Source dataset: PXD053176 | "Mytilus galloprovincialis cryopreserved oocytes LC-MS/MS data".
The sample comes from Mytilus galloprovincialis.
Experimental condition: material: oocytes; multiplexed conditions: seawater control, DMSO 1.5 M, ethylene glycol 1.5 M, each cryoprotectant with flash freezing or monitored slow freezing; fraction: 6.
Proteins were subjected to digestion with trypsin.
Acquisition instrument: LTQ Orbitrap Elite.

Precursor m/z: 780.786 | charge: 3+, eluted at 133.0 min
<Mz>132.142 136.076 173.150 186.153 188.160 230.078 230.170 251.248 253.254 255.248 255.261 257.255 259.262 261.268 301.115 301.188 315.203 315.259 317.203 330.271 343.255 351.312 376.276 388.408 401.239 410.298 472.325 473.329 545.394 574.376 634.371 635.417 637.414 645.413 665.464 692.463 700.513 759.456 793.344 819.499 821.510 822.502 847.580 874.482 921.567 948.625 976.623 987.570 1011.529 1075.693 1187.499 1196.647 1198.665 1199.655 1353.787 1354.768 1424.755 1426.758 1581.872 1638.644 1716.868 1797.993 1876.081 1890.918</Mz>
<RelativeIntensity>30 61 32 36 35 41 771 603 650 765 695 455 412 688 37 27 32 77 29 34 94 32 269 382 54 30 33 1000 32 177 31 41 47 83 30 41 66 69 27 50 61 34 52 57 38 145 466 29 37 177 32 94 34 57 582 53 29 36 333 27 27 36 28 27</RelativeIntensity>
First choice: [TMT6plex]-IK[TMT6plex]FEVYDLDNATPK[TMT6plex]
ID confidence: 99%
Modifications: a TMT 6/10/11-plex tag on the N-terminus, a TMT 6/10/11-plex tag on K2 and a TMT 6/10/11-plex tag on K14
Molecular formula: C100[13C]12H177N20[15N]3O30
Taxon: Mytilus galloprovincialis
Order not fixed by the main ion series: Y6-D7
Peak labels:
ion	m/z
y1 +K[TMT6plex]	376.276
y2 +P	473.329
y3 +T	574.376
y4 +A	645.413
y5 +N	759.456
y6 +D	874.482
y7 +L	987.570
b1 +[TMT6plex]-I	343.255
b2 +K[TMT6plex]	700.513
b3 +F	847.580
b4 +E	976.623
b5 +V	1075.693
b7 +YD	1353.787
a1	315.259
a4	948.625
int DNA	301.115
imm. Y	136.076
cleaved tag	230.170